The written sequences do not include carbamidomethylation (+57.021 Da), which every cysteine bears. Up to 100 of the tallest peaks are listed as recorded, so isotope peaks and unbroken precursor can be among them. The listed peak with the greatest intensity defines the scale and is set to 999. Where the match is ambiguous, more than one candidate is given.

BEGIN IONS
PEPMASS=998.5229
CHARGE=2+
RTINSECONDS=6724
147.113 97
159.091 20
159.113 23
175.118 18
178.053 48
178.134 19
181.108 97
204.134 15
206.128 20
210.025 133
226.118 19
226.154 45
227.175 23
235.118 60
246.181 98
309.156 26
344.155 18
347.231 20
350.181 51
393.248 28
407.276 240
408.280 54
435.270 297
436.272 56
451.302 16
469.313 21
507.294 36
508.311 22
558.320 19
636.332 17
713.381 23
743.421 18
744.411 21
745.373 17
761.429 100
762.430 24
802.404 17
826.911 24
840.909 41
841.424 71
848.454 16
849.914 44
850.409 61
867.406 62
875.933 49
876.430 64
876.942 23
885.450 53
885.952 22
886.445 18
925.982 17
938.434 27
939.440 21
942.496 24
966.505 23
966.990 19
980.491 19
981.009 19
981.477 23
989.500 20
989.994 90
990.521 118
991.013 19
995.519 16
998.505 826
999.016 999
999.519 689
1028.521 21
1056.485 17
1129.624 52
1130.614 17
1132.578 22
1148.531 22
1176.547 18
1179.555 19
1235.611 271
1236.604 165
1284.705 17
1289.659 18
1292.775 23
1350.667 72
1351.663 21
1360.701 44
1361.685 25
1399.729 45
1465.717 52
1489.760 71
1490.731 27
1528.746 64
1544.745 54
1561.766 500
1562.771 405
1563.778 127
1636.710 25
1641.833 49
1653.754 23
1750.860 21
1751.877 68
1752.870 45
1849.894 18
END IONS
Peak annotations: 1561.766 (y14); 1562.771 (y14 iso1); 435.270 (b4); 1235.611 (y11); 407.276 (a4); 1236.604 (y11 iso1); 1563.778 (y14 iso2); 761.429 (b7); 246.181 (y2); 147.113 (y1); 989.994 (p-NH3++); 1489.760 (b14); 1751.877 (y16-H2O); 876.430 (y16-H2O++); 867.406 (y7); 850.409 (y15++ iso1); 235.118 (int(HP)); 436.272 (b4 iso1); 408.280 (a4 iso1); 1544.745 (y14-NH3); 885.450 (y16++); 1129.624 (b11); 875.933 (b16++); 1752.870 (y16-H2O iso1); 849.914 (y15++); 1360.701 (b13); 840.909 (y15-H2O++); 507.294 (y4); 393.248 (y3); 938.434 (y8); 762.430 (b7 iso1); 227.175 (b2); 885.952 (y16++ iso1); 744.411 (b7-NH3); 939.440 (y8 iso1); 1750.860 (b16); 989.500 (p-H2O++); 226.118 (int(QP)); 1289.659 (b12); 743.421 (b7-H2O); 1849.894 (b17); 802.404 (b15++); 636.332 (y5); 745.373 (b14++)
Top candidate: LLAHPTQPSLACAENFVK 0.99
PTMs: only the fixed ones | Elemental formula: C89H142N24O26S | Calculated monoisotopic mass: 1995.0248 Da | Matched intensity: 46% | Cleavages seen: 12 of 17 | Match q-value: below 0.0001 | Observed mass: 1995.031 Da | Residues the ladder does not order: P5-Q7, P8-L10

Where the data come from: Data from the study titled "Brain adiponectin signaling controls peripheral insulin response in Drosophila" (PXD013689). This one is from Drosophila melanogaster. Sample details: material: whole larvae lysate; extract: anti-Myc immunoprecipitation. Digestion was done with trypsin. MS used: Q Exactive.